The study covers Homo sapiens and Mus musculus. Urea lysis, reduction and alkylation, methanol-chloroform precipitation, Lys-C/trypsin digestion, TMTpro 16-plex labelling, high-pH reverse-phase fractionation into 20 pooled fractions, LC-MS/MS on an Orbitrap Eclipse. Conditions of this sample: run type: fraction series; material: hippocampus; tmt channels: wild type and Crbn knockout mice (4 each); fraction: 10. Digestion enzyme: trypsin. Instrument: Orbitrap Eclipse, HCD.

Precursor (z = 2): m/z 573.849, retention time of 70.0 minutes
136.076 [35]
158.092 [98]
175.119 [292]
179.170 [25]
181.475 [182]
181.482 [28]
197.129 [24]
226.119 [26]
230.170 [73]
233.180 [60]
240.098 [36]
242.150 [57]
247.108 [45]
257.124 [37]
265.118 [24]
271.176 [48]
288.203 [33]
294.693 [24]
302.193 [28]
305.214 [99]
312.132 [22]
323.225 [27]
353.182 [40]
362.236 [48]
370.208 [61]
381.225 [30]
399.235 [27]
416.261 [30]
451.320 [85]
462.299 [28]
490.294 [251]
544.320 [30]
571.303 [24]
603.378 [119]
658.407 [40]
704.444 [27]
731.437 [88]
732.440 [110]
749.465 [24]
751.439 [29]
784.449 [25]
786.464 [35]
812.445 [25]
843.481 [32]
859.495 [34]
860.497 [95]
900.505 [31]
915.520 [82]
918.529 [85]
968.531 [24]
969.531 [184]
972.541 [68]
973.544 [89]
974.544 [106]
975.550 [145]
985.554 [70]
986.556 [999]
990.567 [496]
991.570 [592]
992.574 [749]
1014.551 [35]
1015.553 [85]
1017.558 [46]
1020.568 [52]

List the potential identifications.
1. (+304.21)-GQLQQLR (99%)

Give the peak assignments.
y(1)-17 158.092, y(1) 175.119, y(2)-17 271.176, y(2) 288.203, cleaved tag 305.214, b(1) 362.236, y(3)-17 399.235, y(3) 416.261, a(2) 462.299, b(2) 490.294, y(4) 544.320, b(3) 603.378, b(4) 731.437, b(5) 859.495

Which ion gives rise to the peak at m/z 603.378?
m/z 603.378 is assigned as b(3), that is, the first 3 residues (GQL), charge 1+.